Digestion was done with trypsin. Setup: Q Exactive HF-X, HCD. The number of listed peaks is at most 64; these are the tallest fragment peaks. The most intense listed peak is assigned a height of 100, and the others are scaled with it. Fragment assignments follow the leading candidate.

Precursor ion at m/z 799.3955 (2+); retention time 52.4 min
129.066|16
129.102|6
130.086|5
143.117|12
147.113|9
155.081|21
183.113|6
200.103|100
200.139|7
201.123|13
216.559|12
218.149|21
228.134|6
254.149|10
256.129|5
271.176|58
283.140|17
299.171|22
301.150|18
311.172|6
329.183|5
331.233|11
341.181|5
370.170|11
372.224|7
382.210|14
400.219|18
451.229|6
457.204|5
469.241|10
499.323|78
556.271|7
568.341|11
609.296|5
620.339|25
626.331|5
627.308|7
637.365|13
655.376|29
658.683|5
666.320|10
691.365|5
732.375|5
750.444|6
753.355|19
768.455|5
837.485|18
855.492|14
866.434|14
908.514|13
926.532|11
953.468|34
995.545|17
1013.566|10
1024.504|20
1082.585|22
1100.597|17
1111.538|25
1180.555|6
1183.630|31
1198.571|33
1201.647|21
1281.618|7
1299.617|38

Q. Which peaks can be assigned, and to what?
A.
- 147.11: y1 +K
- 218.15: y2 +A
- 331.23: y3 +L
- 499.32: y5 +PA
- 666.32: y6 +S(+79.97)
- 753.36: y7 +S
- 866.43: y8 +L
- 953.47: y9 +S
- 1024.50: y10 +A
- 1111.54: y11 +S
- 556.27: y11²⁺
- 1198.57: y12 +S
- 1299.62: y13 +T
- 129.07: b2 +AG
- 200.10: b3 +A
- 299.17: b4 +V
- 400.22: b5 +T
- 129.10: y1-H2O
- 130.09: y1-NH3
- 200.14: y2-H2O
- 201.12: y2-NH3
- 568.34: y6-H3PO4
- 655.38: y7-H3PO4
- 768.46: y8-H3PO4
- 855.49: y9-H3PO4
- 926.53: y10-H3PO4
- 1013.57: y11-H3PO4
- 1100.60: y12-H3PO4
- 1180.56: y12-H2O
- 1201.65: y13-H3PO4
- 382.21: b5-H2O
- 469.24: b6-H2O
- 627.31: b8-H2O
- 271.18: a4
- 372.22: a5
- 228.13: int(GAV)
- 329.18: int(GAVT)

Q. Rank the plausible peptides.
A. AGAVTSSASLSS(+79.97)PALAK
Conf.: near certain, 99%

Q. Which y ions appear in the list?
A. y1, y2, y3, y5, y6, y7, y8, y9, y10, y11, y12 and y13.